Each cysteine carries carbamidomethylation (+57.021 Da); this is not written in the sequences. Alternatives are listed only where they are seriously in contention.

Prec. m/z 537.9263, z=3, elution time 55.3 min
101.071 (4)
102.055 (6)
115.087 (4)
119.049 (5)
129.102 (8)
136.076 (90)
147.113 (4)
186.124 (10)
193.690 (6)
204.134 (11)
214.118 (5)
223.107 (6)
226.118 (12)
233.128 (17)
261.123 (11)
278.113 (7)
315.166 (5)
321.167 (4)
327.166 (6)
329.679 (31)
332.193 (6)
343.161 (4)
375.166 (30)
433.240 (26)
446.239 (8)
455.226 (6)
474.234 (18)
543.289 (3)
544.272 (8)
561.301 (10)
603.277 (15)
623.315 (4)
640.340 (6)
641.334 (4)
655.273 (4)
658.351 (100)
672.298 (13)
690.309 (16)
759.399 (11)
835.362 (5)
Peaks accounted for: 658.35 is y6 | 136.08 is imm(Y) | 329.68 is y6(2+) | 375.17 is b3 | 433.24 is y4 | 474.23 is b4 | 233.13 is a2 | 690.31 is b6 | 603.28 is b5 | 672.30 is b6-H2O | 226.12 is internal PQ | 261.12 is b2 | 204.13 is y2 | 759.40 is y7 | 561.30 is y5 | 186.12 is y2-H2O | 544.27 is y5-NH3 | 446.24 is a4 | 129.10 is y1-H2O | 278.11 is internal YN | 102.06 is imm(E) | 327.17 is internal TPQ | 455.23 is internal PQTQ | 332.19 is y3 | 640.34 is y6-H2O | 315.17 is y3-NH3 | 214.12 is internal NV | 835.36 is b7-H2O | 147.11 is y1 | 321.17 is y6-NH3(2+) | 101.07 is imm(Q) | 343.16 is internal NVE | 543.29 is y5-H2O
Assignment: PYNVESYTPQTQGK
Chance of being right: 0.99
PTMs: none
Elemental formula: C71H106N18O25
Monoisotopic mass: 1610.7577 Da
Mass error: -0.4 ppm
Share of listed intensity explained: 94%
Protein: Complement component C8 beta chain (C8B, P07358)
Residues: 213-226
Measured neutral mass: 1610.757 Da
Residues the ladder does not order: P1-Y2

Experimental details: Sample from Homo sapiens. The sample: extract: depleted plasma, basic reversed-phase peptide fraction; fraction: 6. Digestion of the proteins employed trypsin. Fragmentation = HCD.